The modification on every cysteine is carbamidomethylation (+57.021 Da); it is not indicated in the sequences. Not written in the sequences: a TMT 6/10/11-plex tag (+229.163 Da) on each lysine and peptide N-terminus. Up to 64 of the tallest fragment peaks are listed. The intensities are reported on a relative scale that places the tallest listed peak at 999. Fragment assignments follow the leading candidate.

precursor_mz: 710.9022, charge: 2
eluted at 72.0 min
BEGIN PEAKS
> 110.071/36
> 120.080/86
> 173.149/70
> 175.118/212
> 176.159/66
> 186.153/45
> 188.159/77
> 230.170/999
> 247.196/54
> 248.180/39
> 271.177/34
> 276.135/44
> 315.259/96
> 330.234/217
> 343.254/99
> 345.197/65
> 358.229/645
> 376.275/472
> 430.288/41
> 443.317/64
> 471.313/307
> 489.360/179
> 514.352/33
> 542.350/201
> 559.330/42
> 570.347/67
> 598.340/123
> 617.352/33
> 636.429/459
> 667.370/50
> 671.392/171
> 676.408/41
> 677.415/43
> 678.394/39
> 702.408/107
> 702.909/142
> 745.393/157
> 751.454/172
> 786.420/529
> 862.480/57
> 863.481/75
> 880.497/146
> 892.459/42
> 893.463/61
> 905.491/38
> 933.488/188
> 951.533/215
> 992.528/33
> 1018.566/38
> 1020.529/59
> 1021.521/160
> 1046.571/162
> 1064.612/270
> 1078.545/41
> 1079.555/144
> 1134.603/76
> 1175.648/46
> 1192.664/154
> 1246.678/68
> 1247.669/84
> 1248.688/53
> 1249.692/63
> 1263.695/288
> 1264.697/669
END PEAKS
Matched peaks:
- immonium F, 120.080
- y1, 175.118
- tag ion, 230.170
- y2-17, 271.177
- a1, 315.259
- b1, 343.254
- b2, 430.288
- b3, 559.330
- b4-18, 598.340
- y5, 676.408
- b5, 745.393
- y7, 862.480
- b6, 892.459
- a7, 992.528
- b7, 1020.529
- y9, 1078.545
- b9, 1246.678
Leading candidate: LSEGEFQLIR [0.90]
Calculated mass: 1419.7925 Da; Mass error: -1.8 ppm; Intensity explained: 23%; From protein: Protein OSCP1 (Oscp1, Q8BHW2); Taxon: Mus musculus

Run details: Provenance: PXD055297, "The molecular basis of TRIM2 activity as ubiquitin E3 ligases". Species listed for the study: Homo sapiens and Mus musculus. Sample conditions: method: TMT isobaric labelling, high pH reversed-phase fractionation, nanoLC-MS/MS DDA; fraction: fraction 11. Digestion of the proteins employed trypsin. Fragmentation method: HCD.